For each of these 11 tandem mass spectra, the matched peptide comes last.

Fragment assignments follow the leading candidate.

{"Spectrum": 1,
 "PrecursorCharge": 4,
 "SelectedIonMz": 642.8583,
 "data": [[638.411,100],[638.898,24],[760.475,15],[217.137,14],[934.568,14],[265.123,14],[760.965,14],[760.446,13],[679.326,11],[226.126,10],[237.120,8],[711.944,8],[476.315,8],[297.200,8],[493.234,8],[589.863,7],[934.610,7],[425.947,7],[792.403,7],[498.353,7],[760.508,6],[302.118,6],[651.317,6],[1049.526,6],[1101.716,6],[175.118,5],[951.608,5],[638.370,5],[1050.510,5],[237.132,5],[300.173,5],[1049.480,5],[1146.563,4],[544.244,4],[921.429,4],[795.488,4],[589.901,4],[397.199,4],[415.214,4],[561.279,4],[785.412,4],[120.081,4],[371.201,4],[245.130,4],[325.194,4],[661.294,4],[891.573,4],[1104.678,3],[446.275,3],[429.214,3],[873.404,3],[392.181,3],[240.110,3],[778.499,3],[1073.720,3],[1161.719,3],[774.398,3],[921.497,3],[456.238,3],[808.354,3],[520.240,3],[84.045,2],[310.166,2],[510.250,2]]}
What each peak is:
ion	m/z
y1	175.12
y4	498.35
y8	951.61
y8++	476.32
y11++	589.86
y12++	638.41
y12+++	425.95
y13++	711.94
y14++	760.45
b2	265.12
b4	493.23
b5	679.33
b6	792.40
b7	921.43
b8	1049.48
b9	1146.56
y8-NH3	934.57
y10-NH3	1104.68
y11-NH3	1161.72
b5-H2O	661.29
b6-H2O	774.40
a2	237.12
a5	651.32
p-H2O++++	638.37
internal-PF-CO	217.14
internal-PF	245.13
internal-WL	300.17
internal-DW	302.12
internal-WLE	429.21
internal-DWLE	544.24
Imm-E-H2O	84.05
Imm-F	120.08
Possible peptides:
1) TYLDWLEQPFPGAVPSLRPLLR [strong, 90%]

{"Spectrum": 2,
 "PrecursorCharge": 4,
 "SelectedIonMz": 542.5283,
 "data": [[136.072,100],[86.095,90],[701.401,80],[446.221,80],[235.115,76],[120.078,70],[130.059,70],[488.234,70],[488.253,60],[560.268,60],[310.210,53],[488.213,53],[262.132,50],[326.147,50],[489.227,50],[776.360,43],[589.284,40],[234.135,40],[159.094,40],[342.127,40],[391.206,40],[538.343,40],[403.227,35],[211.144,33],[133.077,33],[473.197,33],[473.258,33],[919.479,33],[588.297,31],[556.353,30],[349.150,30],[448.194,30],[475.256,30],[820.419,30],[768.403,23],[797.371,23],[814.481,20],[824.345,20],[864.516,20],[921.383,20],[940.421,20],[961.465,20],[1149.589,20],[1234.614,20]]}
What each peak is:
ion	m/z
y4	446.22
y5	560.27
y7	820.42
y8	919.48
b6	776.36
b9	1149.59
internal-PIV	310.21
internal-NYA	349.15
Imm-L/I	86.10
Imm-F	120.08
Imm-W	159.09
Possible peptides:
1) LNYAQWYPIVVFLNPDSK [strong, 90%]

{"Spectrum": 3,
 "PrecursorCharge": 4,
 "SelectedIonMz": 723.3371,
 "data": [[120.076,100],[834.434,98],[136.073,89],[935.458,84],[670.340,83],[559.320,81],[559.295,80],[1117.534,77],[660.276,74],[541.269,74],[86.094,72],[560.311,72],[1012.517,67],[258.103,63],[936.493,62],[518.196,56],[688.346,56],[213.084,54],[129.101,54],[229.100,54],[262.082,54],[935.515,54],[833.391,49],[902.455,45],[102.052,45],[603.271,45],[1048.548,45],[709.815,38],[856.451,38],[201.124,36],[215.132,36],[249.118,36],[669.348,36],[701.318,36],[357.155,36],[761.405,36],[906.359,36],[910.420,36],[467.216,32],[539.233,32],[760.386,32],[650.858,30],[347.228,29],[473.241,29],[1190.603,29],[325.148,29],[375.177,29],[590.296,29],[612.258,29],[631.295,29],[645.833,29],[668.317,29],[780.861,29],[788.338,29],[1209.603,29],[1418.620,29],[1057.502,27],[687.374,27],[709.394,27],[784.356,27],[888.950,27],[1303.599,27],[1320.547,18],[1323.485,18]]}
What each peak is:
ion	m/z
y3	347.23
y6	687.37
y7	834.43
b5	518.20
b10	1117.53
b12	1303.60
b13	1418.62
b13++	709.82
y1-H2O	129.10
y6-H2O	669.35
y6-NH3	670.34
y10-H2O	1190.60
Imm-L/I	86.09
Imm-Y	136.07
Possible peptides:
1) AGEMELKPFNGEDYTC(cam)ITFQPDLSK [strong, 90%]

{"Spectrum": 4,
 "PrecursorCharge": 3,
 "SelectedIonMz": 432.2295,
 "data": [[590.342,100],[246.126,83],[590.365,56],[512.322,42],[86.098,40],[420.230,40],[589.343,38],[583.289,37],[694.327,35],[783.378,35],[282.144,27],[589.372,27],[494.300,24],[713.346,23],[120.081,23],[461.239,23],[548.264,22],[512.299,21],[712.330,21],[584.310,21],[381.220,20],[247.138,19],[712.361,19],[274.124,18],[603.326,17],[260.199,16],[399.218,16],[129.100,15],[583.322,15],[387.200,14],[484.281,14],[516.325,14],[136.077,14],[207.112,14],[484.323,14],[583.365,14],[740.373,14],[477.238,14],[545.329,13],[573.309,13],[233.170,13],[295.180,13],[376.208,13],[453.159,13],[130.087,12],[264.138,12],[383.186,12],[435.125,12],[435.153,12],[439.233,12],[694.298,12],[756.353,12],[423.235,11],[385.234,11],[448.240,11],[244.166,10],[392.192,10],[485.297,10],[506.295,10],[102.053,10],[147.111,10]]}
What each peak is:
ion	m/z
y1	147.11
y2	260.20
y3	420.23
y4	583.29
y5	712.33
y6	783.38
y6++	392.19
b4	399.22
b5	512.30
y1-NH3	130.09
y5-H2O	694.33
y6-H2O++	383.19
b4-H2O	381.22
b5-H2O	494.30
Imm-L/I	86.10
Imm-E	102.05
Imm-Y	136.08
Possible peptides:
1) VPTTLAEYC(cam)IK [very strong, 99%]

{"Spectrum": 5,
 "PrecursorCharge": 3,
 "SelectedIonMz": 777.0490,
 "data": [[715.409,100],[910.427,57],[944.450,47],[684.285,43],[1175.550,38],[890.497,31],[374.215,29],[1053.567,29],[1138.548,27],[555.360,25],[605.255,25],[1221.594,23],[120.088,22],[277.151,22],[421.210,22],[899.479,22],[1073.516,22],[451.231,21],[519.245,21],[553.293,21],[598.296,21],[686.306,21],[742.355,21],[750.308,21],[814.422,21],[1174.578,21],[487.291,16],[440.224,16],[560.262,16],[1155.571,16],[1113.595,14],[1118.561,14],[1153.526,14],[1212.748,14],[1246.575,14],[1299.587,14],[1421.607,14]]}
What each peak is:
ion	m/z
y7	944.45
y8	1073.52
b3	374.22
b4	487.29
b6	715.41
b8	899.48
y3-H2O	421.21
Possible peptides:
1) YPLIIDPSGQATEFIMNEYK [strong, 90%]

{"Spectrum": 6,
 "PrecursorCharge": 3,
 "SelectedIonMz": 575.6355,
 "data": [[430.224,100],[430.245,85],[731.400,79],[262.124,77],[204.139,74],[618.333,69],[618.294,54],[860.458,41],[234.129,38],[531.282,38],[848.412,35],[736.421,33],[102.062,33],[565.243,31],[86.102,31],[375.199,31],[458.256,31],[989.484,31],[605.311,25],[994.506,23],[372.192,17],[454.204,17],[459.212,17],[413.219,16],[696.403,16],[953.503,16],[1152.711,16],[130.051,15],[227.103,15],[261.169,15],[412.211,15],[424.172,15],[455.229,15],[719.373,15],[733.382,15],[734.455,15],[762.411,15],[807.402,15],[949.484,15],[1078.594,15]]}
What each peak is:
ion	m/z
y2	204.14
y4	430.22
y5	531.28
y7	731.40
y8	860.46
y9	989.48
b2	262.12
b3	375.20
b6	736.42
b8	994.51
b5-H2O	605.31
b6-NH3	719.37
b7-NH3	848.41
a2	234.13
internal-EELS	459.21
Possible peptides:
1) NFLTFLEELSTPEGK [strong, 90%]

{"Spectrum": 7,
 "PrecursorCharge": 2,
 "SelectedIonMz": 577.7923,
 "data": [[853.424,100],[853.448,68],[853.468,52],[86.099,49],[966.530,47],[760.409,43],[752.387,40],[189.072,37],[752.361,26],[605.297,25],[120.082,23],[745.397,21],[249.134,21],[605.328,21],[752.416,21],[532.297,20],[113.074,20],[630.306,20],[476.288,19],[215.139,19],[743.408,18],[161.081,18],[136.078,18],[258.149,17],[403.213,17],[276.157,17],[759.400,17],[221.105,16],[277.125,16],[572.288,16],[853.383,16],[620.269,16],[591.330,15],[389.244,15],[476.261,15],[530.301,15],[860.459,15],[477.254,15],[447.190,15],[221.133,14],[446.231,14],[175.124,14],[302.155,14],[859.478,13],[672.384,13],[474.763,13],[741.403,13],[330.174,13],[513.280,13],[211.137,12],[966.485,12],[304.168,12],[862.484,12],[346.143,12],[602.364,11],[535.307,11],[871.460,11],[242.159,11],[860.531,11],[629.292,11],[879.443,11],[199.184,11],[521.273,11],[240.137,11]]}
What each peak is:
ion	m/z
y2	276.16
y3	389.24
y5	605.33
y6	752.39
y7	853.42
y8	966.53
b2	189.07
b3	302.16
b4	403.21
b8	879.44
y2-H2O	258.15
y8-H2O++	474.76
Imm-L/I	86.10
Imm-F	120.08
Possible peptides:
1) GMITFESIEK [very strong, 99%]

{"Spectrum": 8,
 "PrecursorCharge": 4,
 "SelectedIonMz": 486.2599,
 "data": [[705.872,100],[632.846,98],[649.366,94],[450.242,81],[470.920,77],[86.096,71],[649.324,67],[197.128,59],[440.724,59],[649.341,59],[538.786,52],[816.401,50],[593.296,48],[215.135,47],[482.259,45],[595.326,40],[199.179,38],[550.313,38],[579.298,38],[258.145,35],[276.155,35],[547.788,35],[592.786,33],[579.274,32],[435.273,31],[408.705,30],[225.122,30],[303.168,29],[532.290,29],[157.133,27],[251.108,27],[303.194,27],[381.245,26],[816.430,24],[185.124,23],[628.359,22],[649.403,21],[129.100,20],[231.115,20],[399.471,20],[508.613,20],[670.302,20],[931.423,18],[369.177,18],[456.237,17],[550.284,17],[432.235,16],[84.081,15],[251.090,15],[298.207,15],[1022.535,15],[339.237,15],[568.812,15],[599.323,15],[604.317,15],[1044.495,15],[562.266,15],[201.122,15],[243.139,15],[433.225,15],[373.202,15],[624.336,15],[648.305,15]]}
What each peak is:
ion	m/z
y4	450.24
y5	579.30
b3	432.24
b5	628.36
b7++	440.72
b9++	547.79
b11++	632.85
y4-NH3	433.23
y5-NH3	562.27
y12-NH3++	649.32
b9-H2O++	538.79
b10-H2O++	595.33
b11-NH3++	624.34
Imm-L/I	86.10
Possible peptides:
1) RFQPVHDLTIGVEFGAR [strong, 90%]

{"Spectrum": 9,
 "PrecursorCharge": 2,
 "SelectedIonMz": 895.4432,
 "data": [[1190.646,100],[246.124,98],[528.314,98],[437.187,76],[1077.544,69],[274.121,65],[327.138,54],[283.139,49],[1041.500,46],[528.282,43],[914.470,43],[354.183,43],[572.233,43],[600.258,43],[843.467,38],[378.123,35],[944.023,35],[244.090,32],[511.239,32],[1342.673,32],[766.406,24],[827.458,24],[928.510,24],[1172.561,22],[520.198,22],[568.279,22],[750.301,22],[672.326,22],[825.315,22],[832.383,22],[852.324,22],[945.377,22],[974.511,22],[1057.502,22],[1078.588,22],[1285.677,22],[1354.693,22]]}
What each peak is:
ion	m/z
y5	528.31
y8	843.47
y10	1077.54
y11	1190.65
b2	274.12
b3	437.19
b4	600.26
a2	246.12
internal-PNA	283.14
internal-YY	327.14
Possible peptides:
1) C(cam)LYYLYASLDPNAVK [strong, 90%]

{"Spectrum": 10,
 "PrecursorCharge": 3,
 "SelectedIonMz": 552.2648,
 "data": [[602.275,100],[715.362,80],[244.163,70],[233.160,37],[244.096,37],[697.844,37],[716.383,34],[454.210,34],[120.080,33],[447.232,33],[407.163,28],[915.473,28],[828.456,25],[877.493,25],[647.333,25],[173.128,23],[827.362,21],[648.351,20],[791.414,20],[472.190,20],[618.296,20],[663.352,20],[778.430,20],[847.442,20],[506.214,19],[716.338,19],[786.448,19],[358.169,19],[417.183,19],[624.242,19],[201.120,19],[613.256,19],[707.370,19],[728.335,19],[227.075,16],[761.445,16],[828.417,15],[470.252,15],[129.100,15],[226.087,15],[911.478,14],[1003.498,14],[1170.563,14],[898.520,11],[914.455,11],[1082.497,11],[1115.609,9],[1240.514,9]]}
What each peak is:
ion	m/z
y2	244.16
y5	602.28
y6	715.36
y7	828.46
y8	915.47
b3	407.16
b7	827.36
b5-NH3	624.24
Imm-F	120.08
Possible peptides:
1) YNEFSVSLLNEDPK [strong, 90%]

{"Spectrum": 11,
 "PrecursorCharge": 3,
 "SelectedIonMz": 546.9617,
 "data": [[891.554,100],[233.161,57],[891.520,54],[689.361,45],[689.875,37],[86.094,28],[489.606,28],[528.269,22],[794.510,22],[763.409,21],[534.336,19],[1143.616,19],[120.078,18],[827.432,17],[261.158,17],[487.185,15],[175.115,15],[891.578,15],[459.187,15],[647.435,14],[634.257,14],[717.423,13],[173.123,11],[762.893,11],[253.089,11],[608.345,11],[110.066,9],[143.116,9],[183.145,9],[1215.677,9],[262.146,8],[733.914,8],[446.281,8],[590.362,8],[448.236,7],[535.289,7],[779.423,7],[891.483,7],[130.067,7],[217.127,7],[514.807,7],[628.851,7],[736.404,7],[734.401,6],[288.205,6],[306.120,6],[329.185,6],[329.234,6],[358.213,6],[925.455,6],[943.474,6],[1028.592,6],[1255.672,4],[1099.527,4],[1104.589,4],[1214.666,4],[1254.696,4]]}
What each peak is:
ion	m/z
y1	175.12
y4	534.34
y5	647.44
y7	891.55
y7++	446.28
y8	1028.59
y8++	514.81
y9	1143.62
y10	1214.67
y11++	689.36
y12++	762.89
b2	261.16
a2	233.16
internal-PFI	358.21
Imm-L/I	86.09
Imm-F	120.08
y10 isotope	1215.68
Possible peptides:
1) LFYADHPFIFLVR isolated at M+1 [strong, 90%]

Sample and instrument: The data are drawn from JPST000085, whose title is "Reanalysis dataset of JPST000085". The sample was taken from Homo sapiens. Enzyme: trypsin. Instrument for these spectra: TripleTOF 5600.